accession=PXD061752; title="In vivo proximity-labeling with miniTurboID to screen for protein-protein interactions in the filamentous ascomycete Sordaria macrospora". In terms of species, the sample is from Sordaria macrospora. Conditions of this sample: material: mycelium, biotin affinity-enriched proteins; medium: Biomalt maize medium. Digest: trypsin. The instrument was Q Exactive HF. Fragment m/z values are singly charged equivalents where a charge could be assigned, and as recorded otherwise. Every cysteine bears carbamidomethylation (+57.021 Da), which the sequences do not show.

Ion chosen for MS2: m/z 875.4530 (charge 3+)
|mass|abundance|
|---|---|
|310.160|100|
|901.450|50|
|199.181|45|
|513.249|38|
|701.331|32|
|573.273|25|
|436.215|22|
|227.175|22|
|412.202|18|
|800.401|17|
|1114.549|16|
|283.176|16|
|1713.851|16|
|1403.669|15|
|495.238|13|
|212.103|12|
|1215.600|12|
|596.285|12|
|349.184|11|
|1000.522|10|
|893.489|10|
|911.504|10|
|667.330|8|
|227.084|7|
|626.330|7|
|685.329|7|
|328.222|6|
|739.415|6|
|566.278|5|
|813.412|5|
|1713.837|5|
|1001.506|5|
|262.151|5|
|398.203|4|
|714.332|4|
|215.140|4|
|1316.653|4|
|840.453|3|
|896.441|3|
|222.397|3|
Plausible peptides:
1. LITGK[Biotin]TAPGGVSTTNVTVQHSSSR, probability 90%
Chemical formula: C110H186N34O38S
Calculated monoisotopic mass: 2623.3388 Da
Precursor error: -0.6 ppm
Intensity explained: 71%
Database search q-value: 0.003
Taxon: Sordaria macrospora
Observed mass: 2623.337 Da
Order not shown by the fragments: G4-K5, P8-V11, S23-R24
Matched peaks:
  199.181 a2+
  212.103 internal-PGG
  215.140 internal-IT
  227.175 b2+
  262.151 y2+
  328.222 b3+
  349.184 y3+
  398.203 internal-PGGVS
  412.202 internal-GK[Biotin]
  436.215 y4+
  495.238 internal-TGK[Biotin]-H2O
  513.249 internal-TGK[Biotin]
  573.273 y5+
  626.330 internal-ITGK[Biotin]
  701.331 y6+
  739.415 b5+
  800.401 y7+
  840.453 b6+
  893.489 b7-H2O+
  901.450 y8+
  911.504 b7+
  1000.522 y9+
  1114.549 y10+
  1215.600 y11+
  1316.653 y12+
  1403.669 y13+
  1713.851 y17+